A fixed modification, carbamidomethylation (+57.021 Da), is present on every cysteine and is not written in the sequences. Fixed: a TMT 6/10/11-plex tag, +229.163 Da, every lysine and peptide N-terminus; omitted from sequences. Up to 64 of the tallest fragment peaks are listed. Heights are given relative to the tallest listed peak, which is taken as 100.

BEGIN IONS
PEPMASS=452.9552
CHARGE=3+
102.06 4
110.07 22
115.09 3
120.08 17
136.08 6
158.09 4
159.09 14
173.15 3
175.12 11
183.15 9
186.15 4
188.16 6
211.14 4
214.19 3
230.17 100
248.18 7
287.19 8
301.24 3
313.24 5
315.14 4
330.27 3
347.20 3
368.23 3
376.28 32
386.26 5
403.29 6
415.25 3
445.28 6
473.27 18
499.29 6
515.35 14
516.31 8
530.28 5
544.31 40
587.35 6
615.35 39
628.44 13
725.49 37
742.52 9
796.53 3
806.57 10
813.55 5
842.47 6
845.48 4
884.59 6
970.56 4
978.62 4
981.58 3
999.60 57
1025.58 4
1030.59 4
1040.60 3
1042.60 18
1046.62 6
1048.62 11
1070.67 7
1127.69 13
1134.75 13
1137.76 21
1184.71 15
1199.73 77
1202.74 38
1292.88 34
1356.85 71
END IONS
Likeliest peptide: GWAAPIRK
Match confidence: 99%
Chemical formula: C58[13C]8H107N15[15N]2O13 | Intensity explained: 47% | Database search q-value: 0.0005 | Protein's organism: Homo sapiens | Neutral mass: 1355.844 Da
Peak labels: 230.17: intact tag, 1356.85: parent, 544.31: b3, 615.35: b4, 725.49: y4-NH3, 376.28: y1, 473.27: b2, 515.35: y2-NH3, 159.09: immonium W, 628.44: y3-NH3, 742.52: y4, 287.19: b1, 516.31: a3, 1070.67: y7, 884.59: y6, 445.28: a2, 587.35: a4, 813.55: y5, 981.58: b7, 796.53: y5-NH3

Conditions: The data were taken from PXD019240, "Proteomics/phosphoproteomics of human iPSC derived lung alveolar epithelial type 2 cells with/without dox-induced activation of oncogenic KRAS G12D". The specimen is from Homo sapiens. Experimental condition: strain: iPSC line with NKX2-1 GFP and SFTPC tdTomato reporters; material: iPSC-derived alveolar epithelial type 2 cells; genotype: doxycycline-inducible KRAS G12D in AAVS1; extract: whole proteome; tmt mix: doxycycline vs vehicle. The protease used was trypsin. The mass spectrometer was Q Exactive HF-X. The peak lists were processed by MaxQuant, which moves fragments of known charge to their 1+ m/z.